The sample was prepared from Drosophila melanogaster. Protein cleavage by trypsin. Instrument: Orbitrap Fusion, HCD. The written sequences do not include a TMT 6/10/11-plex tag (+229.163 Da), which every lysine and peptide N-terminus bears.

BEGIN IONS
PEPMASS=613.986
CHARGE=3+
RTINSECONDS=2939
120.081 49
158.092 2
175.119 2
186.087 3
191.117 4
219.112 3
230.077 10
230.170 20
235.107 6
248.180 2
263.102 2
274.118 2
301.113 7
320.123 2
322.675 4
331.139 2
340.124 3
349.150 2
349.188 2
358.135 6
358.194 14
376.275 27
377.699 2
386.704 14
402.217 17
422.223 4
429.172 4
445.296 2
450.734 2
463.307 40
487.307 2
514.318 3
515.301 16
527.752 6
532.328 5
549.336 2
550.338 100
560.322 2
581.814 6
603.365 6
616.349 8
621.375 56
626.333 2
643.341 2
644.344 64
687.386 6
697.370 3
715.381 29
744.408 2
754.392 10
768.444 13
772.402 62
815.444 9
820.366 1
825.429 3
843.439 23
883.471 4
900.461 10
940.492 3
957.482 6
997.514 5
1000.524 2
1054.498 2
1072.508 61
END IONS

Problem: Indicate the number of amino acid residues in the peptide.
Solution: Number of residues: 15.

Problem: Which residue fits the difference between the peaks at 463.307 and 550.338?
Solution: Gap of 87.031 observed, consistent with residue mass 87.032 for serine (S).

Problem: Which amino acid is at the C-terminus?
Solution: Lysine, K.

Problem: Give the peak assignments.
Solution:
m/z 376.275: y1
m/z 463.307: y2
m/z 550.338: y3
m/z 621.375: y4
m/z 768.444: y5
m/z 883.471: y6
m/z 940.492: y7
m/z 997.514: y8
m/z 402.217: b2
m/z 515.301: b3
m/z 644.344: b4
m/z 715.381: b5
m/z 772.402: b6
m/z 843.439: b7
m/z 900.461: b8
m/z 957.482: b9
m/z 1072.508: b10
m/z 445.296: y2-H2O
m/z 532.328: y3-H2O
m/z 603.365: y4-H2O
m/z 626.333: b4-H2O
m/z 697.370: b5-H2O
m/z 754.392: b6-H2O
m/z 825.429: b7-H2O
m/z 1054.498: b10-H2O
m/z 487.307: a3
m/z 616.349: a4
m/z 687.386: a5
m/z 744.408: a6
m/z 815.444: a7
m/z 186.087: int(GAG)
m/z 191.117: int(FA-CO)
m/z 219.112: int(FA)
m/z 230.077: int(GGD)
m/z 235.107: int(DF-CO)
m/z 263.102: int(DF)
m/z 301.113: int(AGGD)
m/z 320.123: int(GDF)
m/z 120.081: immonium F
m/z 230.170: whole tag

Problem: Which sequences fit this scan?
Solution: GDLEAGAGGDFASSK [99%]